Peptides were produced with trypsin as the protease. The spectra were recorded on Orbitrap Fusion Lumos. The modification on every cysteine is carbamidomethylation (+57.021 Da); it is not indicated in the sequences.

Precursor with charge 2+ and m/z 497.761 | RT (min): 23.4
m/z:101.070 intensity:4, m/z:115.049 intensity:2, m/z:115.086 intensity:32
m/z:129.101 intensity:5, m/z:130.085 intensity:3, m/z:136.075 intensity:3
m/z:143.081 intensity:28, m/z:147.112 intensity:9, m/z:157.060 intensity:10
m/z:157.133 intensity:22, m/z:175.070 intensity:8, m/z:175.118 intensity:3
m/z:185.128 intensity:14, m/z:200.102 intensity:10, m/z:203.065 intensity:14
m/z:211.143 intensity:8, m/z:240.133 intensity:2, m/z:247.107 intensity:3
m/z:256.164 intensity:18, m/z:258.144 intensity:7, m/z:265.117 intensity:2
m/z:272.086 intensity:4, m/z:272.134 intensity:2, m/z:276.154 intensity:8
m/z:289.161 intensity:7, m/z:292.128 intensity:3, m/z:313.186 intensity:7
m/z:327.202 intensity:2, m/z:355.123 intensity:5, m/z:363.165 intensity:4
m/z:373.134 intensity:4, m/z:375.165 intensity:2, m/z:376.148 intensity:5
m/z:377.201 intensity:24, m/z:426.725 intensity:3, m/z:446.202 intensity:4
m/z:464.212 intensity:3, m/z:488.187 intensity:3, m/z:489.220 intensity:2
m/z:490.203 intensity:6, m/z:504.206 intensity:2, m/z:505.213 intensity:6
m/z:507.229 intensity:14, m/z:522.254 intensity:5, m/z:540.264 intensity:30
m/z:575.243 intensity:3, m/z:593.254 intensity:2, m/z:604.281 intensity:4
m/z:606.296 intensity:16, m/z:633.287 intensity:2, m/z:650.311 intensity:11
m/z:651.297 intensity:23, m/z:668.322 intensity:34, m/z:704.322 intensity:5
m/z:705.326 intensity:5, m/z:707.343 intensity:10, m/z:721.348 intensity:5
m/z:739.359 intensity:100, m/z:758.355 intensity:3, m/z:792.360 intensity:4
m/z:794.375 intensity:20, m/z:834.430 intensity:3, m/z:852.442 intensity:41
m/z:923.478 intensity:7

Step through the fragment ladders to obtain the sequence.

The precursor's neutral mass is 993.507 Da, given m/z 497.761 and charge 2+.

y series, read from the C-terminus, starting from water plus a proton (19.018):
y1 147.112: +128.094 = K
y2 276.154: +129.042 = E
y3 377.201: +101.047 = T
y4 540.264: +163.063 = Y
y5 668.322: +128.058 = Q
y6 739.359: +71.037 = A
y7 852.442: +113.083 = L/I
y8 923.478: +71.036 = A
From the final y ion to the full peptide (MH+): 71.04 = A

Series: b; read from: N-terminus; start: a proton (1.007):
b2 143.081: +142.074 = a gap consistent with A + A
b3 256.164: +113.083 = L/I
b4 327.202: +71.038 = A

Peptide matched to the spectrum: AALAQYTEK, computed mass 993.513 Da. The ladders do not distinguish L from I.

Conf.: very strong
Explained peaks: y(1) 147.11; y(2) 276.15; y(3) 377.20; y(4) 540.26; y(5) 668.32; y(6) 739.36; y(7) 852.44; y(7)^2+ 426.73; y(8) 923.48; b(2) 143.08; b(3) 256.16; b(4) 327.20; y(1)-H2O 129.10; y(1)-NH3 130.09; y(2)-H2O 258.14; y(4)-H2O 522.25; y(5)-H2O 650.31; y(5)-NH3 651.30; y(6)-H2O 721.35; y(7)-H2O 834.43; a(2) 115.09; internal AL-CO 157.13; internal AL 185.13; internal AQ 200.10; internal YT-H2O 247.11; internal YT 265.12; internal QY 292.13; internal LAQ 313.19; internal AQY 363.17; internal AQYT 464.21; imm. Q 101.07; imm. Y 136.08